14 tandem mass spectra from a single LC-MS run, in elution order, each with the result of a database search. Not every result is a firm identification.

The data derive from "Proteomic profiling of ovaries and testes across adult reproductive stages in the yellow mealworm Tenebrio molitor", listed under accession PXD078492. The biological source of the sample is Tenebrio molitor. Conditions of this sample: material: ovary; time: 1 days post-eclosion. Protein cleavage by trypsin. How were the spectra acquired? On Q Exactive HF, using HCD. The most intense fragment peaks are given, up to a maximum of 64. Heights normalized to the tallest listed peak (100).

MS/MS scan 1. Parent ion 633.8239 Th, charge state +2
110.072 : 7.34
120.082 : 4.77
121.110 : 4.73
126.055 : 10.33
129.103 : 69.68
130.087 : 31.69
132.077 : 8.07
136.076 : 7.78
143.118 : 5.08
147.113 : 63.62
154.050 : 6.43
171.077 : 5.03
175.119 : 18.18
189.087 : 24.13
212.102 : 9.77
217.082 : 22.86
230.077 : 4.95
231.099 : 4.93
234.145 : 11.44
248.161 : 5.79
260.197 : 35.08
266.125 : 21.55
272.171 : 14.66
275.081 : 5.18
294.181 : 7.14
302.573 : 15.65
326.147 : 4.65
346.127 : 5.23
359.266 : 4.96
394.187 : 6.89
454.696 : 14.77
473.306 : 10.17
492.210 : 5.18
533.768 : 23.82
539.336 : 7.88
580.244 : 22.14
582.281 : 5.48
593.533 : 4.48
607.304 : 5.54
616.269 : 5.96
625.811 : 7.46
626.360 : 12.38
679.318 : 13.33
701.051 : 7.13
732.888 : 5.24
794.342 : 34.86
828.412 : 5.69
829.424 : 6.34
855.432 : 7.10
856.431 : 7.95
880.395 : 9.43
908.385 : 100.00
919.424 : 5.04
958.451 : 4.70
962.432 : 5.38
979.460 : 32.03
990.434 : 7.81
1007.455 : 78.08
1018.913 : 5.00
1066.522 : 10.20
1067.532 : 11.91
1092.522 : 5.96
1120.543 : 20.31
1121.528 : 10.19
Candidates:
- [+57.0215]-AHQGEVDNVIK, weak, 60%
- AH[+57.0215]QGEVDNVIK, very weak, 15%
Measured neutral mass: 1265.633 Da
Peak labels (first sequence):
ion	m/z
b8	908.385
b9	1007.455
y1-H2O	129.103
y1	147.113
y2	260.197
b7	794.342
a9	979.460
y1-NH3	130.087
b5	580.244
b2	266.125
b10	1120.543
b8++	454.696
b6	679.318
y4	473.306
a8	880.395
b9-NH3	990.434
imm H	110.072
b3	394.187
y3	359.266
internal DN	230.077

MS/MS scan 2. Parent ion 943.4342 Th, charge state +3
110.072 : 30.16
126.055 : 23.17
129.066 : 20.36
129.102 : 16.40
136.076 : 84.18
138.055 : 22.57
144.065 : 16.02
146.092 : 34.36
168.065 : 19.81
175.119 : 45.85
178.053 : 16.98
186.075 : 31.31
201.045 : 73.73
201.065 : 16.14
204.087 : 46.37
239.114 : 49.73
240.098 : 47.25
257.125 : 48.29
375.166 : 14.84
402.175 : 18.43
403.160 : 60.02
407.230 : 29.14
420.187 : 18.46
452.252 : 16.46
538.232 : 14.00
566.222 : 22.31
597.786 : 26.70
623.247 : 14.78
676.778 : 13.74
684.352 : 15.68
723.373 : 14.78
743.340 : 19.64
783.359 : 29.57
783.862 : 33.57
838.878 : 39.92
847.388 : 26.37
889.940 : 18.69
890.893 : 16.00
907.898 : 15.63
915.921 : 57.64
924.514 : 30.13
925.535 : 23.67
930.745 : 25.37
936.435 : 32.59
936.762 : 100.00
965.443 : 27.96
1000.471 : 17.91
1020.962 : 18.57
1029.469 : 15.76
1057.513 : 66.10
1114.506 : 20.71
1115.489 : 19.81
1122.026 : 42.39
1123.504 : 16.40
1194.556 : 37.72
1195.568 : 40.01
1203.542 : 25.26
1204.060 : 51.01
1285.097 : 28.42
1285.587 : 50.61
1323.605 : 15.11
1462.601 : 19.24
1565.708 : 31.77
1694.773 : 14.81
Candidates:
- QQYYGQQVHQGGQEHGNYNGYTIR at M+3, very strong, 99%
Formula: C122H173N39O40 | Calculated monoisotopic mass: 2824.2702 Da | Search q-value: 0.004 | Measured neutral mass: 2827.281 Da (M+3 peak)
Peak labels:
ion	m/z
parent-NH3+++	936.762
imm Y	136.076
y9	1057.513
b3-NH3	403.160
y16++	915.921
b2-H2O	239.114
b2	257.125
b2-NH3	240.098
y1	175.119
y20++	1122.026
y10 isotope	1195.568
y15-NH3++	838.878
y10	1194.556
y14++ isotope	783.862
parent-H2O+++	936.435
y14	1565.708
imm H	110.072
y14++	783.359
y22++	1285.097
y17++	965.443
y10++	597.786
y15++	847.388
y21++	1203.542
b4-NH3	566.222
b9-H2O	1114.506
b9-NH3	1115.489
b13-NH3++	743.340
y18-NH3++	1020.962
b3	420.187
b3-H2O	402.175
y8	1000.471
y18++	1029.469
y11	1323.605
b5-NH3	623.247
y6	723.373

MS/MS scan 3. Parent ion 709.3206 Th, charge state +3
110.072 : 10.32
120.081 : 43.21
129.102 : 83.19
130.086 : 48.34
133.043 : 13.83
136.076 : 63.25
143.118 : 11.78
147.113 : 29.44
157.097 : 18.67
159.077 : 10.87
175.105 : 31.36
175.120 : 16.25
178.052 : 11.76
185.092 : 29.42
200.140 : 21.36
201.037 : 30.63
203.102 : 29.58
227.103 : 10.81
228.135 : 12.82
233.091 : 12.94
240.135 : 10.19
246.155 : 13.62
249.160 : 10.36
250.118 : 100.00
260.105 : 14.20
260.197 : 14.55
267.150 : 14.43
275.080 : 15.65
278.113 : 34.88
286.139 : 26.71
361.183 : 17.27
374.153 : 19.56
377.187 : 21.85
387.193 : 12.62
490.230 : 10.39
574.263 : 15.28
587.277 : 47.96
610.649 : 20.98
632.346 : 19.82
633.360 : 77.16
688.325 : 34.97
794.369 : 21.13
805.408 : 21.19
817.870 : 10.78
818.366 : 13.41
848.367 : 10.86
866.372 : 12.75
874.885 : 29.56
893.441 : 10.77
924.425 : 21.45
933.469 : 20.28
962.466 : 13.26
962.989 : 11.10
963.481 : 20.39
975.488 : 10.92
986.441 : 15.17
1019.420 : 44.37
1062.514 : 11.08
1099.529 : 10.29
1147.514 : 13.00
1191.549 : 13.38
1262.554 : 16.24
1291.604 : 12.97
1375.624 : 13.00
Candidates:
- NYVNC[+57.0215]VLDKGNC[+57.0215]TPEGER at M+1, very strong, 99%
Formula: C86H137N27O32S2 | Calculated monoisotopic mass: 2123.9364 Da | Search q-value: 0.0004 | Measured neutral mass: 2124.940 Da (M+1 peak)
Peak labels:
ion	m/z
a2	250.118
imm Y	136.076
y5	587.277
y9	1019.420
y6	688.325
b2	278.113
y15++	874.885
b3	377.187
y16++	924.425
y3	361.183
y1	175.120
y11	1262.554
y10++	574.263
b2-H2O	260.105
imm C(cam)	133.043
b14++	818.366
y10	1147.514
y12	1375.624
y15-NH3++	866.372
y7	848.367
y14++	817.870
y4	490.230

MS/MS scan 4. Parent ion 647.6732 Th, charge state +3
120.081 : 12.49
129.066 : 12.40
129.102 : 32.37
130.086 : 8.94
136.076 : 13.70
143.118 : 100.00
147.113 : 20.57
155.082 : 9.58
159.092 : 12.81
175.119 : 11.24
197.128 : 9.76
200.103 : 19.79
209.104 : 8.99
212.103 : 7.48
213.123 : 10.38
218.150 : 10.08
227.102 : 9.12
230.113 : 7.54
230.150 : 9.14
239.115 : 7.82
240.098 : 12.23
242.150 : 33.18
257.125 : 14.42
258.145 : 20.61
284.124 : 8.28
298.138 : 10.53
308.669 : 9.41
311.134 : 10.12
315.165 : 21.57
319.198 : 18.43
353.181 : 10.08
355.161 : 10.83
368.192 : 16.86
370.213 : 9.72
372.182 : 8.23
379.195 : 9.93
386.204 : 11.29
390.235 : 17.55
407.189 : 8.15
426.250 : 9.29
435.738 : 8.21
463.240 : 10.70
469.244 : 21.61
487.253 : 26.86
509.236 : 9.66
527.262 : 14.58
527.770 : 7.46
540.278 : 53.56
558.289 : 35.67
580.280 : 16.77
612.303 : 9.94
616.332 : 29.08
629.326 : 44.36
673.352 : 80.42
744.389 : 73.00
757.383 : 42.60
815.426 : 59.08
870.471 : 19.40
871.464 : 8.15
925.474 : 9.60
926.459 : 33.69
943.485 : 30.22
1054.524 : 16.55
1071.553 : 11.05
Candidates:
- [+57.0215]-LSQTAAQLQQAAGPEATAK, moderate, 70%
Measured neutral mass: 1939.998 Da
Peak labels:
ion	m/z
a1	143.118
y7	673.352
y8	744.389
y9	815.426
b5-H2O	540.278
b6	629.326
b7	757.383
b5	558.289
y10-NH3	926.459
internal QL	242.150
y1-H2O	129.102
y10	943.485
y6	616.332
b4	487.253
b4-H2O	469.244
b2	258.145
y1	147.113
internal AQ	200.103
b8	870.471
y3	319.198
y4	390.235
b3-H2O	368.192
y11-NH3	1054.524
internal QQ	257.125
internal AG	129.066
b3	386.204
y11	1071.553
internal AGPE	355.161
y10-H2O++	463.240
internal PEA	298.138
y2	218.150
b6-NH3	612.303
y10-H2O	925.474
internal GP	155.082
y6++	308.669
a2	230.150
internal PE	227.102
y1-NH3	130.086
internal GPE	284.124
internal QT	230.113
internal QT-H2O	212.103

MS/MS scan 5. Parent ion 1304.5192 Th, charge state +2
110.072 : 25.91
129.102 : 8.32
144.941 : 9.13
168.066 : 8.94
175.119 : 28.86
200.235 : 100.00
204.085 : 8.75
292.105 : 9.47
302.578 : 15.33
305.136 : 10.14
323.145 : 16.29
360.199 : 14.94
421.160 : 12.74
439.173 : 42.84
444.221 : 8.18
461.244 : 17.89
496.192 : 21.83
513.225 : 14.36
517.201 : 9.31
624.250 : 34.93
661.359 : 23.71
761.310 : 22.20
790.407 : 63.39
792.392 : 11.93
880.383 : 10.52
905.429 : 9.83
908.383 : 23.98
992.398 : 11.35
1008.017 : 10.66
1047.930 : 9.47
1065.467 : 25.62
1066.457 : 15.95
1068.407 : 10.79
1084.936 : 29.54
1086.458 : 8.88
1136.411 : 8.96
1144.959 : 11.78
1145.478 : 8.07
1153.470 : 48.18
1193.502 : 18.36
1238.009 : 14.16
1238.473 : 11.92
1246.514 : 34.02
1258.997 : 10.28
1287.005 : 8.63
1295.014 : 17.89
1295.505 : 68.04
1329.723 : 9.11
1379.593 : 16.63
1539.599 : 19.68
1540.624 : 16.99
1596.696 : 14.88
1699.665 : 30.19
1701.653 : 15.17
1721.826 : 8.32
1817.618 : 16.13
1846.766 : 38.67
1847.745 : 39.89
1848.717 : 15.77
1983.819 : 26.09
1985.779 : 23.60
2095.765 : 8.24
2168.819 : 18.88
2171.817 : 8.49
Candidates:
- DWHGQHFC[+57.0215]C[+57.0215]WQC[+57.0215]DESLTGQR at M+1, very strong, 99%
Formula: C109H151N35O35S3 | Calculated monoisotopic mass: 2606.0274 Da | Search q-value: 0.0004 | Measured neutral mass: 2607.024 Da (M+1 peak)
Peak labels:
ion	m/z
parent-NH3++	1295.505
y7	790.407
y18++	1153.470
b3	439.173
y14	1846.766
b5	624.250
y19++	1246.514
y13	1699.665
y17++	1084.936
y1	175.119
y15	1983.819
imm H	110.072
y9	1065.467
b7	908.383
y6	661.359
b6	761.310
b4	496.192
y10	1193.502
y4	461.244
parent-H2O++	1295.014
y11	1379.593
internal HGQ	323.145
b13	1817.618
y3	360.199
y19-NH3++	1238.009
b3-H2O	421.160
y18-NH3++	1144.959
y15++	992.398
b8	1068.407
a7	880.383
y8	905.429
y16-NH3++	1047.930
y4-NH3	444.221

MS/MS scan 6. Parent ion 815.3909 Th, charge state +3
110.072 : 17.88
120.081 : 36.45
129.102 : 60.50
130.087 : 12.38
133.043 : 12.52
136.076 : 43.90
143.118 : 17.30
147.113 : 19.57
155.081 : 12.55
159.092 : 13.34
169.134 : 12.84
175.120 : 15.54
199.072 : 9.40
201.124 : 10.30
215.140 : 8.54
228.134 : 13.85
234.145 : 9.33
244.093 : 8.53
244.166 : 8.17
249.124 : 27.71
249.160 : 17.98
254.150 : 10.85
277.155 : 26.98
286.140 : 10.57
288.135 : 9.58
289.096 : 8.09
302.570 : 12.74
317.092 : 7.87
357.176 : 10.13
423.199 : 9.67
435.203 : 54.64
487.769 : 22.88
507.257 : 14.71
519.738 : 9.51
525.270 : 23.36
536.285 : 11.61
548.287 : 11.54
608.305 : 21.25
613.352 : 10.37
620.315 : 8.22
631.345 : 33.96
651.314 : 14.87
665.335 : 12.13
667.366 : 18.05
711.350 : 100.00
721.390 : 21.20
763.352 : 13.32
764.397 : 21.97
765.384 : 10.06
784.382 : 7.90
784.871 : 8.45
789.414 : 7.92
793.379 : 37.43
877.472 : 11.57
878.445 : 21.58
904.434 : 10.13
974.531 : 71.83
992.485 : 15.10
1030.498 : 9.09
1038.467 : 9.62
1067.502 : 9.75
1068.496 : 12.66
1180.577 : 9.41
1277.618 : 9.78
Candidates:
- VGEHIDINC[+57.0215]QSSEPGVITSWSK at M+1, very strong, 99%
Formula: C104H163N29O37S | Calculated monoisotopic mass: 2442.1485 Da | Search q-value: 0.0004 | Measured neutral mass: 2443.151 Da (M+1 peak)
Peak labels:
ion	m/z
y9	974.531
a2	129.102
y9++	487.769
b7	764.397
b8	878.445
y5	608.305
y6	721.390
y1	147.113
imm H	110.072
b6	651.314
y4	507.257
imm W	159.092
imm C(cam)	133.043
y1-NH3	130.087
b5	536.285
y8	877.472
internal PGV	254.150
b3	286.140
b4	423.199
b9	1038.467
b9++	519.738
y2	234.145

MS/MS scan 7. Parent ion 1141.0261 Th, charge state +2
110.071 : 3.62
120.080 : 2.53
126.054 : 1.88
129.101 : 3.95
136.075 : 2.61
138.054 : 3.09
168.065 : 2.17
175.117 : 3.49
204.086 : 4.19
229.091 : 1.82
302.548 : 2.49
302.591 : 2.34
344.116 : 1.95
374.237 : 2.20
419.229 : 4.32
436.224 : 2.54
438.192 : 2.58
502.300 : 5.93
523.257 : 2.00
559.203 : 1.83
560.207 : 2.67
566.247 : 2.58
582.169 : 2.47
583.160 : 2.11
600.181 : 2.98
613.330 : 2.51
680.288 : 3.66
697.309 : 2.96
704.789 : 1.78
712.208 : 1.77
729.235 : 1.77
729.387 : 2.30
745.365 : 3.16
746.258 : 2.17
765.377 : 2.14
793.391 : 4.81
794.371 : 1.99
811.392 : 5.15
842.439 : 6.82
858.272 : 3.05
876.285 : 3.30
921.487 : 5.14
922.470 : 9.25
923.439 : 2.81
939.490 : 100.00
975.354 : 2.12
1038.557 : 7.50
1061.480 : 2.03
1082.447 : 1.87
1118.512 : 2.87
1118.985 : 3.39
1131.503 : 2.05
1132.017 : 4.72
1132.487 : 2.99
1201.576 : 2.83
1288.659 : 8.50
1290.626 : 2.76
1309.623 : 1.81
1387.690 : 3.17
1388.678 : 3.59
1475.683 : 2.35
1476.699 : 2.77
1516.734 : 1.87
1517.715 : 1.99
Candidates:
- NNDDGTFEVSYVPPNEGANLK at M+1, strong, 90%
Formula: C98H146N26O37 | Calculated monoisotopic mass: 2279.0342 Da | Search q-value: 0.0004 | Measured neutral mass: 2280.038 Da (M+1 peak)
Peak labels:
ion	m/z
y9	939.490
y9-NH3	922.470
y12	1288.659
y10	1038.557
y8	842.439
y5	502.300
y9-H2O	921.487
parent-NH3++	1132.017
y1-H2O	129.101
b8-NH3	876.285
b6-NH3	600.181
imm Y	136.075
imm F	120.080
y6-H2O	613.330
y3	374.237
b9-NH3	975.354
parent-H2O++	1131.503
b3	344.116
y14	1516.734
b2	229.091

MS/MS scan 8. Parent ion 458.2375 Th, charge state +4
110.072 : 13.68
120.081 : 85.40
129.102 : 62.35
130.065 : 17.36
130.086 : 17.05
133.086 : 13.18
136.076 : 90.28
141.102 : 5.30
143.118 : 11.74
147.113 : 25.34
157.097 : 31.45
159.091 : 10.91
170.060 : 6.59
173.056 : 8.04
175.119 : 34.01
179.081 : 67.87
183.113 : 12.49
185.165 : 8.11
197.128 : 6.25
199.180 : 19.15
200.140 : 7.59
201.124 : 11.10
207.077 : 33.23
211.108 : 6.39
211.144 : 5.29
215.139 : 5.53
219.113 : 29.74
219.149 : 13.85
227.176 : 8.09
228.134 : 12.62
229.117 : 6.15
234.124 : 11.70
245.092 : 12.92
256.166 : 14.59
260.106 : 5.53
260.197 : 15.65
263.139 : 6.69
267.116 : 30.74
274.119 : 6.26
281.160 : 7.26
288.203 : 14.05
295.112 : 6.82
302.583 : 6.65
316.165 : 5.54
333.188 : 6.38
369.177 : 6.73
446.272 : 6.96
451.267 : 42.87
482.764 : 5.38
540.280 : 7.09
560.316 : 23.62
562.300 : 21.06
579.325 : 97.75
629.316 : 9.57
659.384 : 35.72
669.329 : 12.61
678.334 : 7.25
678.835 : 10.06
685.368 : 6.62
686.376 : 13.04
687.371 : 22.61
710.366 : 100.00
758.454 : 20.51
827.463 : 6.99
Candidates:
- LNFVEFDHFKYELK at M+1, strong, 95%
Formula: C89H125N19O23 | Calculated monoisotopic mass: 1827.9196 Da | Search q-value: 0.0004 | Measured neutral mass: 1828.921 Da (M+1 peak)
Peak labels:
ion	m/z
imm Y	136.076
imm F	120.081
y1-H2O	129.102
y1	147.113
y1-NH3	130.086
y2	260.197
imm H	110.072
b2	228.134
y10-H2O++	669.329
y10++ isotope	678.835
a2	200.140
y10++	678.334
y8++	540.280
y6	827.463
b2-NH3	211.108
y7++	482.764

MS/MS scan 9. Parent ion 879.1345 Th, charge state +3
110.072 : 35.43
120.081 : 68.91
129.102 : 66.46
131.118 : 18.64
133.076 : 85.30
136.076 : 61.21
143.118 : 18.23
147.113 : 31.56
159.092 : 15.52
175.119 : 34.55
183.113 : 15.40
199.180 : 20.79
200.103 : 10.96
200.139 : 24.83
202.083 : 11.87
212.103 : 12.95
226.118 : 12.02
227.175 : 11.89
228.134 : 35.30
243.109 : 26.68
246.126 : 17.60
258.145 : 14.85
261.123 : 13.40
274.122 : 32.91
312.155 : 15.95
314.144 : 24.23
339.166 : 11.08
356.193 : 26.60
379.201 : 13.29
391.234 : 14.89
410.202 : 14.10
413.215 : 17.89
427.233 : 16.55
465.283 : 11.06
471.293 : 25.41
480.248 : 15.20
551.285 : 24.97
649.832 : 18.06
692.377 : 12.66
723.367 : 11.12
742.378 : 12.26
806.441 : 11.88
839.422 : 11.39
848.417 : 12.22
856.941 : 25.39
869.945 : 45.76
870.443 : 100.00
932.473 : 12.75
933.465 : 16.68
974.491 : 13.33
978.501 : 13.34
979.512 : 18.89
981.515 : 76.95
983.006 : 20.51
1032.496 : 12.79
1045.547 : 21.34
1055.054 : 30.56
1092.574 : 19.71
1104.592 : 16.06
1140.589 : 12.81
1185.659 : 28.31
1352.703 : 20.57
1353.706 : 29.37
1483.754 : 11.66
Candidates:
- INQAVFPGLQGGPHNNAIAAIATTMK at M+1, strong, 90%
Formula: C116H188N34O34S | Calculated monoisotopic mass: 2633.3748 Da | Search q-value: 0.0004 | Measured neutral mass: 2634.382 Da (M+1 peak)
Peak labels:
ion	m/z
y20++	981.515
imm F	120.081
y1-H2O	129.102
imm H	110.072
b2	228.134
y1	147.113
y21++	1055.054
internal QGG	243.109
b3	356.193
y5	551.285
a2	200.139
internal NQA	314.144
internal NQAV	413.215
b4	427.233
y4	480.248
b4-NH3	410.202
y2-NH3	261.123
y3	379.201
internal GGP	212.103
y8	806.441
y17-NH3++	839.422
b3-NH3	339.166

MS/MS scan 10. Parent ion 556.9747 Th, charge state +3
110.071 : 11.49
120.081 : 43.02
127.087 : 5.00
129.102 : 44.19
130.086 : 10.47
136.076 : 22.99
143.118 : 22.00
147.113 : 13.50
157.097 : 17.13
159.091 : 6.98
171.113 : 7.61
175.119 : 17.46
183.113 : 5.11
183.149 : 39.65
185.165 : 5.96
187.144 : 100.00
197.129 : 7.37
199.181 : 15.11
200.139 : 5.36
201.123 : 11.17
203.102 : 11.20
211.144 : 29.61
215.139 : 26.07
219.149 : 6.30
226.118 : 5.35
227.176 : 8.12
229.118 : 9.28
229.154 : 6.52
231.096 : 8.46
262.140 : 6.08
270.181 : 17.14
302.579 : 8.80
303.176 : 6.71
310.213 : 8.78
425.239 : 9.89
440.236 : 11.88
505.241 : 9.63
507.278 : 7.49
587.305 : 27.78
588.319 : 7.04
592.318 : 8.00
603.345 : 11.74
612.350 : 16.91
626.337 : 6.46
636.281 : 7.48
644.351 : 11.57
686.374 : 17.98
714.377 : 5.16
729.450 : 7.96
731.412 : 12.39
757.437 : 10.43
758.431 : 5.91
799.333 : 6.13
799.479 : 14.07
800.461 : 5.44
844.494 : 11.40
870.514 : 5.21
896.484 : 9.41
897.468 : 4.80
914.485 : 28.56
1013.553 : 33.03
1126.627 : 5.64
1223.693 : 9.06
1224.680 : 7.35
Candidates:
- TLTEPIVDLVFHQR at M+1, very strong, 99%
Formula: C76H122N20O22 | Calculated monoisotopic mass: 1666.9043 Da | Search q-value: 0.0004 | Measured neutral mass: 1667.902 Da (M+1 peak)
Peak labels:
ion	m/z
a2	187.144
imm F	120.081
internal PI-CO	183.149
y8	1013.553
internal PI	211.144
y7	914.485
y4	587.305
b2	215.139
y5	686.374
y1	175.119
y10++	612.350
y3	440.236
y10-H2O++	603.345
imm H	110.071
internal TE-CO	203.102
internal DL-CO	201.123
internal PIVD	425.239
internal DL	229.118
y10	1223.693
internal PIV	310.213
internal TE	231.096
y8++	507.278
b2-H2O	197.129
y2	303.176
y9	1126.627

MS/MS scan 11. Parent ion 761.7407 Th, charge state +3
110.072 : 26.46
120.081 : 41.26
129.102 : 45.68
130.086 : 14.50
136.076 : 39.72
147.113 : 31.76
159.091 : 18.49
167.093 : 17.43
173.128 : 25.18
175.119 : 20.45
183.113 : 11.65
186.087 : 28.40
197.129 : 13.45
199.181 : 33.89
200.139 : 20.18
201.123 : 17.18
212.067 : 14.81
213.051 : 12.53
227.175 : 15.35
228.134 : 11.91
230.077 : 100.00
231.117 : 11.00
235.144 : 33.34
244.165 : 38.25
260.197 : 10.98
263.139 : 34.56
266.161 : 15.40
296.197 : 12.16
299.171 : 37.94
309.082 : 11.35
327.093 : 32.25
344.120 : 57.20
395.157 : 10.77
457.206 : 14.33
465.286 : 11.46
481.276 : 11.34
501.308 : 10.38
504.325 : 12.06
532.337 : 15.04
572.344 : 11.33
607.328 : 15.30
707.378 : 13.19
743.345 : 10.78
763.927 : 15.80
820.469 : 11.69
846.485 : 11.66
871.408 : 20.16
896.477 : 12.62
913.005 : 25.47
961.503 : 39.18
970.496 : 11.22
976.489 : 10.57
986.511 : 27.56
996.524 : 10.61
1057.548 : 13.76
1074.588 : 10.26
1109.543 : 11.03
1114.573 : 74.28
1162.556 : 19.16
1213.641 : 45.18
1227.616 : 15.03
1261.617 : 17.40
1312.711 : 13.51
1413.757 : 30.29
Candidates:
- DNNLGQLITVVGAGEEVAKEPK at M+2, very strong, 99%
Formula: C98H165N27O35 | Calculated monoisotopic mass: 2280.1961 Da | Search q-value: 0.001 | Measured neutral mass: 2282.200 Da (M+2 peak)
Peak labels:
ion	m/z
b2	230.077
y11	1114.573
b3	344.120
y1-H2O	129.102
y12	1213.641
y2	244.165
internal LGQ	299.171
internal LI-CO	199.181
b3-NH3	327.093
y1	147.113
y14	1413.757
internal GQ	186.087
y9	986.511
y18++	913.005
internal TV-CO	173.128
internal AK	200.139
internal TV	201.123
y15++	763.927
internal LI	227.175
y12++	607.328
b2-H2O	212.067
y1-NH3	130.086
b4	457.206
y10	1057.548
y13	1312.711
y14++	707.378
b2-NH3	213.051
internal NL	228.134
y16++	820.469
internal TV-H2O	183.113
y5	572.344
y4	501.308
y21-H2O++	1074.588

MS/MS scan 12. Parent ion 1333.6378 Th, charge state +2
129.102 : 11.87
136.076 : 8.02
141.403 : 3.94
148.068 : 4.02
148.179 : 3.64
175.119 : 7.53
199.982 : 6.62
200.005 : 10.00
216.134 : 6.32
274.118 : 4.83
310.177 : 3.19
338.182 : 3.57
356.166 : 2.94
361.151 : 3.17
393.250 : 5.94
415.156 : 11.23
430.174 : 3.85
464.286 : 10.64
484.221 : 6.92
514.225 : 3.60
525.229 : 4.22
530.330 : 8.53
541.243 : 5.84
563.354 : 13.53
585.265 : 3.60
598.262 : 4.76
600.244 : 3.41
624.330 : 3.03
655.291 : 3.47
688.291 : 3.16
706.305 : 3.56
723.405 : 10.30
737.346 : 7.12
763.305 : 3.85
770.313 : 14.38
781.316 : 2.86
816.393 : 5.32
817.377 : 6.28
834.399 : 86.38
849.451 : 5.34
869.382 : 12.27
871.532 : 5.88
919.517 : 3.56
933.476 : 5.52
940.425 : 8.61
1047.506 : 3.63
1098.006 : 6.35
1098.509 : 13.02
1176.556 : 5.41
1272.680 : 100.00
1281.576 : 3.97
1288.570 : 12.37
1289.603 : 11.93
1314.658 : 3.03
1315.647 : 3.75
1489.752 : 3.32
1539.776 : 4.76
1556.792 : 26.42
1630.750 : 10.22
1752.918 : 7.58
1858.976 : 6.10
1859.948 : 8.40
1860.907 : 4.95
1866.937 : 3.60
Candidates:
- SWSSSTYNPVPGIIENVPPSNEYK at M+1, weak, 50%
- SWSSSTYN[+0.9840]PVPGIIENVPPSNEYK, weak, 40%
Measured neutral mass: 2665.261 Da (M+1 peak)
Peak labels (first sequence):
ion	m/z
y7	834.399
y14	1556.792
y1-H2O	129.102
internal PVPGI	464.286
imm Y	136.076
y16	1752.918
y6	737.346
y7-NH3	817.377
y8	933.476
y10	1176.556
y7-H2O	816.393
b2	274.118
y14-NH3	1539.776
internal PPSNE	525.229
b4-H2O	430.174
y9	1047.506
y17	1866.937
b14	1489.752
y2	310.177
b3	361.151
internal PPSNEY	688.291
internal PGIIEN	624.330
b7-H2O	781.316

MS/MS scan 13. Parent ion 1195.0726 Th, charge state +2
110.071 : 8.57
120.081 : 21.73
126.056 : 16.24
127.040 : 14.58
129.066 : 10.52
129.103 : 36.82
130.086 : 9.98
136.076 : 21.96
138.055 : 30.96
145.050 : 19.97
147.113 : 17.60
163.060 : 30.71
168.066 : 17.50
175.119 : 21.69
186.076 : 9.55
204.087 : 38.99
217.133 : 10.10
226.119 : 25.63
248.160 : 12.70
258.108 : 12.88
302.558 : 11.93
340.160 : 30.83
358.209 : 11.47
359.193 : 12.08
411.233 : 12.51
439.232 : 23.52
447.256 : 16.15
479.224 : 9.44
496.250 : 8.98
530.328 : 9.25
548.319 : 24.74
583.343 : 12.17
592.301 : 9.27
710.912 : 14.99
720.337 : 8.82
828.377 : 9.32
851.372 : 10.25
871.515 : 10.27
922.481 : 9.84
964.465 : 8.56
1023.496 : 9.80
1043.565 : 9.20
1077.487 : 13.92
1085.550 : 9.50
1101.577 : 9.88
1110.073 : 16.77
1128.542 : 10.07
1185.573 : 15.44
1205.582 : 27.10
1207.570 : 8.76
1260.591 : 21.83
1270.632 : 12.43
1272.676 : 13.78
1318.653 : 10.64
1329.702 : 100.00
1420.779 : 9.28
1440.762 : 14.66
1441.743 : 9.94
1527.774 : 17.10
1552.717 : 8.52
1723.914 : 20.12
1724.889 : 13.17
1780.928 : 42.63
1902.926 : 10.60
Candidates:
- EVDVNRDGFIDYEEFLAQTK at M+1, strong, 90%
Formula: C106H158N26O37 | Calculated monoisotopic mass: 2387.1281 Da | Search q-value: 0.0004 | Measured neutral mass: 2388.131 Da (M+1 peak)
Peak labels:
ion	m/z
y1-H2O	129.103
imm Y	136.076
b11	1260.591
imm F	120.081
y1	147.113
y4	447.256
parent-H2O++	1185.573
y2	248.160
y3-NH3	359.193
y3-H2O	358.209
y9	1128.542
y1-NH3	130.086
b7	828.377
y16-H2O++	964.465
b13	1552.717

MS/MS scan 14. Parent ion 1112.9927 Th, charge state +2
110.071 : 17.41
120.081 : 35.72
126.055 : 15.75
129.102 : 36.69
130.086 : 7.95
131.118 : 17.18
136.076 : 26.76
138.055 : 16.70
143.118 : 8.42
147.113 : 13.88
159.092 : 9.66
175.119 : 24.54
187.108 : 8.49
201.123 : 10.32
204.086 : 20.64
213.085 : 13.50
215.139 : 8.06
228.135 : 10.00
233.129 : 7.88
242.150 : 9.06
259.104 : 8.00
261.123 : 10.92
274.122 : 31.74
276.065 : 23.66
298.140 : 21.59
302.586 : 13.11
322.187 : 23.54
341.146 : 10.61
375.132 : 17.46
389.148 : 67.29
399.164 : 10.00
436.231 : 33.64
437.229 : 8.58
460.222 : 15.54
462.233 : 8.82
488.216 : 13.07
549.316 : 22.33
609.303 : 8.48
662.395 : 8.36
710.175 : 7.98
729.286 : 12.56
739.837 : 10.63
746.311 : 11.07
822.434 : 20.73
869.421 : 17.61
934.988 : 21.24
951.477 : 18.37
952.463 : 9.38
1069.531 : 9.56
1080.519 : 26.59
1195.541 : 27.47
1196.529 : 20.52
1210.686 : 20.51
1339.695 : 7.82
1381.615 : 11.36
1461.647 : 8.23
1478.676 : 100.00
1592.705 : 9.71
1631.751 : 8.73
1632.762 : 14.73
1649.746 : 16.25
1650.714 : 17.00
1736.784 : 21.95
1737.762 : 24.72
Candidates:
- LC[+57.0215]DVSGNPWDEEC[+57.0215]LLNFR at M+1, very strong, 99%
Formula: C95H142N26O32S2 | Calculated monoisotopic mass: 2222.9725 Da | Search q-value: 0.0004 | Measured neutral mass: 2223.971 Da (M+1 peak)
Peak labels:
ion	m/z
y11	1478.676
b3	389.148
imm F	120.081
y3	436.231
b2	274.122
y9	1195.541
y8	1080.519
y1	175.119
internal C[+57.0215]D	276.065
y2	322.187
y4	549.316
y14	1736.784
y6	822.434
y7	951.477
internal C[+57.0215]DV	375.132
y13	1649.746
a4	460.222
y13-H2O isotope	1632.762
b4	488.216
b7-NH3	729.286
y10	1381.615
b7	746.311
y11++	739.837
internal LN	228.135
internal PWD	399.164
y12	1592.705
imm W	159.092
y13-H2O	1631.751
internal VS	187.108
y5	662.395
y11-NH3	1461.647
internal SGN	259.104